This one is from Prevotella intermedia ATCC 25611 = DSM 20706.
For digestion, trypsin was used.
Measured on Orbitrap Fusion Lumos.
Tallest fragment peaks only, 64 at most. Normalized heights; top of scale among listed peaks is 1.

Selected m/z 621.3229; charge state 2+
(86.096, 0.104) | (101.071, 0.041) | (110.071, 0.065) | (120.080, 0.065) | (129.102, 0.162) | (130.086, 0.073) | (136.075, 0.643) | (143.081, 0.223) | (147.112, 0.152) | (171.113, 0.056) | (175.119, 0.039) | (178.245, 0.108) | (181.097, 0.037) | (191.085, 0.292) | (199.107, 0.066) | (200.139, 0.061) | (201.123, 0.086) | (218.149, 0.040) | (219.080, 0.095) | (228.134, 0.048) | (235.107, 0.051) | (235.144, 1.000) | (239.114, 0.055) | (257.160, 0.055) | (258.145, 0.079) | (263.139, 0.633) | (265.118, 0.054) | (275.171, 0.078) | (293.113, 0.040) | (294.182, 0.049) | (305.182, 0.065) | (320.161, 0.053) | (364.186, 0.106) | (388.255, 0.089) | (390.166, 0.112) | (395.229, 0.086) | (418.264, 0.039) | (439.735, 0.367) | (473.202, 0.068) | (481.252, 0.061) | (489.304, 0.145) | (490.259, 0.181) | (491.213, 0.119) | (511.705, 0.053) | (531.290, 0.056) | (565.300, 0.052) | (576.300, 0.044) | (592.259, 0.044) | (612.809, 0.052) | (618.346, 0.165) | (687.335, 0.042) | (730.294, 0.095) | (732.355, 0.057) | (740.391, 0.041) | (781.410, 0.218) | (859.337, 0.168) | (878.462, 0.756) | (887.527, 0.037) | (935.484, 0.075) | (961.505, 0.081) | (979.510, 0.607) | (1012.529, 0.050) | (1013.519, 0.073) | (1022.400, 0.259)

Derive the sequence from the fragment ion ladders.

With m/z 621.3229 and charge 2+, the precursor has a neutral mass of 1240.631 Da.

With water plus a proton (19.018) as the starting point, the y ladder from the C-terminus reads:
y1 147.112: +128.094 = K
y2 275.171: +128.059 = Q
y3 388.255: +113.084 = L/I
y4 489.304: +101.049 = T
y5 618.346: +129.042 = E
y6 781.410: +163.064 = Y
y7 878.462: +97.052 = P
y8 979.510: +101.048 = T
From the last y ion to the intact peptide (MH+): 262.13 = perhaps V + Y (order unknown)

b fragments, read from the N-terminus, starting with one proton (1.007):
b2 263.139: +262.132 = perhaps V + Y (order unknown)
b3 364.186: +101.047 = T

Sequence with mass gaps: <gap 262.132>TPYETLQK. Leu and Ile weigh the same, so both are written L.

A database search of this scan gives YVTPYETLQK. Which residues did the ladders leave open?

262.132 = YV (calculated 262.132)
Whole peptide: calculated 1240.634 Da, measured 1240.631.

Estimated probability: 0.99
Peak assignments:
Imm-L/I: 86.096
Imm-Q: 101.071
y_1-H2O: 129.102
y_1-NH3: 130.086
Imm-Y: 136.075
y_1: 147.112
internal TP-CO: 171.113
internal TP-H2O: 181.097
internal TP: 199.107
internal VT: 201.123
a_2: 235.144
y_2-H2O: 257.160
y_2-NH3: 258.145
b_2: 263.139
internal YE-CO: 265.118
y_2: 275.171
internal YE: 293.113
b_3: 364.186
y_3: 388.255
internal PYE: 390.166
y_7²⁺: 439.735
y_8-H2O²⁺: 481.252
y_4: 489.304
y_8²⁺: 490.259
internal TPYE: 491.213
prec-NH3²⁺: 612.809
y_5: 618.346
internal PYETLQ: 732.355
y_6: 781.410
y_7: 878.462
y_8-H2O: 961.505
y_8: 979.510